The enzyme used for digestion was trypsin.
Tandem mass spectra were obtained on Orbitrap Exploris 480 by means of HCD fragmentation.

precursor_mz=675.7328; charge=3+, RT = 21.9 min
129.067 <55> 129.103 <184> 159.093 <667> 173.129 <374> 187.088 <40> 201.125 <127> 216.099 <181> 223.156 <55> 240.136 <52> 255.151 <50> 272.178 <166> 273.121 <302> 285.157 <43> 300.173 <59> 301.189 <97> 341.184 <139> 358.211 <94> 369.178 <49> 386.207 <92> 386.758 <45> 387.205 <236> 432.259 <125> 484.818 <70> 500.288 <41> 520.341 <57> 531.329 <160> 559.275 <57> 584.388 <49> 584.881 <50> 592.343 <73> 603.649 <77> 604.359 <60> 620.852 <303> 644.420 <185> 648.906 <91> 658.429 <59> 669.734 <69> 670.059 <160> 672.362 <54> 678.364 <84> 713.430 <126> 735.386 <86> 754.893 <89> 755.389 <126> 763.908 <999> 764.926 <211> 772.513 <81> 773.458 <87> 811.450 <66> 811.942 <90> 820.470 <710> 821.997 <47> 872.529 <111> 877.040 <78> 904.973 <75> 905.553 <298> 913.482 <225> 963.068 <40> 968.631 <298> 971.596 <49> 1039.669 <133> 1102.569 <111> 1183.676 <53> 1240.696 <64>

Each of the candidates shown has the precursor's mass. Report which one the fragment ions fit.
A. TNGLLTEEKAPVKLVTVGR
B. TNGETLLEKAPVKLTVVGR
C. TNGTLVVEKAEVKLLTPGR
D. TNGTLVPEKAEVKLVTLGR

TNGLLTEEKAPVKLVTVGR, labeled A.

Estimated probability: 99%
Ions assigned: y4+ (432.259), y5+ (531.329), y6+ (644.420), y7+ (772.513), y7++ (386.758), y9+ (968.631), y9++ (484.818), y10+ (1039.669), y10++ (520.341), y11++ (584.388), y12++ (648.906), y13++ (713.430), y16++ (877.040), y17++ (905.553), b2+ (216.099), b3+ (273.121), b4+ (386.207), b4-NH3+ (369.178), a4+ (358.211), precursor-H2O+++ (669.734), precursor-NH3+++ (670.059), int NGL (285.157)
Likely also present: SLWLGNDGPDVVDKTKGPK/3 at m/z 676.03, with b2+ (201.125), y3+ (301.189), b3+ (387.205), b4+ (500.288), y6+ (658.429), y7+ (773.458), y8+ (872.529), y9+ (971.596), y11+ (1183.676), y12+ (1240.696)